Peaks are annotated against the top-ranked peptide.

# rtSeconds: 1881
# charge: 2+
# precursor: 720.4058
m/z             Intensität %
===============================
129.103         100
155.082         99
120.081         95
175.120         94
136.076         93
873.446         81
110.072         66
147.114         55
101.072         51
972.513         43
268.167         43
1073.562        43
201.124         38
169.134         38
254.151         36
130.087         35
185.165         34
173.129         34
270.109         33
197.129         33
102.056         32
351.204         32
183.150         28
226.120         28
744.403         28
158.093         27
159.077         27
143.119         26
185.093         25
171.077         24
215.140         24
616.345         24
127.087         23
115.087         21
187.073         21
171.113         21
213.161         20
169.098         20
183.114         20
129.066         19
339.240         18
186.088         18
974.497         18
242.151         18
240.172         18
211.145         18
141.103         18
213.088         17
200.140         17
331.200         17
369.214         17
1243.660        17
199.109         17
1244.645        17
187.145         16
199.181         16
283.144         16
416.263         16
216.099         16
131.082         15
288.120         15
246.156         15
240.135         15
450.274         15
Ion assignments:
| m/z | ion |
|---|---|
| 101.07 | Q immonium |
| 102.06 | E immonium |
| 158.09 | y1-NH3 |
| 169.13 | a2 |
| 175.12 | y1 |
| 197.13 | b2 |
| 242.15 | internal-AVA |
| 246.16 | y2 |
| 254.15 | b3 |
| 268.17 | internal-PGL |
| 369.21 | internal-PGLT |
| 416.26 | y4 |
| 450.27 | b5-H2O |
| 616.35 | y6 |
| 744.40 | y7 |
| 873.45 | y8 |
| 972.51 | y9 |
| 1073.56 | y10 |
| 1243.66 | y12 |
Candidates, best first:
1) VPGLTVEQAEAVAR: 0.99
Precursor error: +13.2 ppm
Share of listed intensity explained: 33%
Backbone bonds with an ion: 10 of 13
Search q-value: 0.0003
Protein match: Cytoplasmic dynein 1 heavy chain 1 (DYNC1H1, H0V2C0)
Protein positions: 3915-3928

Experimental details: The study's record names Rattus norvegicus and Cavia porcellus. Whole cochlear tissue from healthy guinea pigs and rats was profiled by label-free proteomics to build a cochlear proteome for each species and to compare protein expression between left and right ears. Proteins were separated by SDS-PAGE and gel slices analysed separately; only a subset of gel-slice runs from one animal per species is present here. Sample details: run type: fraction series; material: cochlea (whole tissue); health: healthy; extract: SDS-PAGE in-gel trypsin digest; fraction: gel slice 2. Enzyme: trypsin. The measurements used Q Exactive as the mass spectrometer and HCD for fragmentation.